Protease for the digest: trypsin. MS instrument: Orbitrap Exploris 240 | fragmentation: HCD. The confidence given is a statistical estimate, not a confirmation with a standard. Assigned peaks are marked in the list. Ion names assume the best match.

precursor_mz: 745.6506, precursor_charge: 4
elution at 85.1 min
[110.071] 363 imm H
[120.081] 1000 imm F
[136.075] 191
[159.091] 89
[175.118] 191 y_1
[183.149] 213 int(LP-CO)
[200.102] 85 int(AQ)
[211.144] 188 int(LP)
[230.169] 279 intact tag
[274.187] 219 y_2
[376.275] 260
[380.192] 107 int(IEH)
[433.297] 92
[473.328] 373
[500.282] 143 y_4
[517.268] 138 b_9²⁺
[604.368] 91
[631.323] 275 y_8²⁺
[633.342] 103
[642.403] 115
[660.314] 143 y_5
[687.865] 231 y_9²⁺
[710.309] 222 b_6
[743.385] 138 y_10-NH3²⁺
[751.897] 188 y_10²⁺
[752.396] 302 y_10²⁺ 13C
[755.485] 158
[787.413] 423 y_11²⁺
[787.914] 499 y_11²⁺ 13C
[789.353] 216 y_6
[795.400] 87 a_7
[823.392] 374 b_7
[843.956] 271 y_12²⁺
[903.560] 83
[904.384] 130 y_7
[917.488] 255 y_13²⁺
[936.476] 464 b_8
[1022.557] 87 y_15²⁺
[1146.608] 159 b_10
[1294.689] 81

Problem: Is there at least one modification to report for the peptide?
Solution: Yes. Present: a TMT 6/10/11-plex tag on K16 and carbamidomethylation on C19.

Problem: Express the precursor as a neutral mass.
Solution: 2978.573 Da, where the mass equals 4 times (m/z − 1.00728).

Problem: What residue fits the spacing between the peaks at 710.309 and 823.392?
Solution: It works out to 113.083, which fits leucine or isoleucine (L/I) (residue mass 113.084).

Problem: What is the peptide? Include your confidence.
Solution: DNTIEHLLPLFLAQLK[TMT6plex]DEC[Carbamidomethyl]PEVR
P(correct): 0.99

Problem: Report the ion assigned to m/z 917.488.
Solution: The ion observed at m/z 917.488 is y_13²⁺. It represents the last 13 residues (FLAQLKDECPEVR), charge 2+.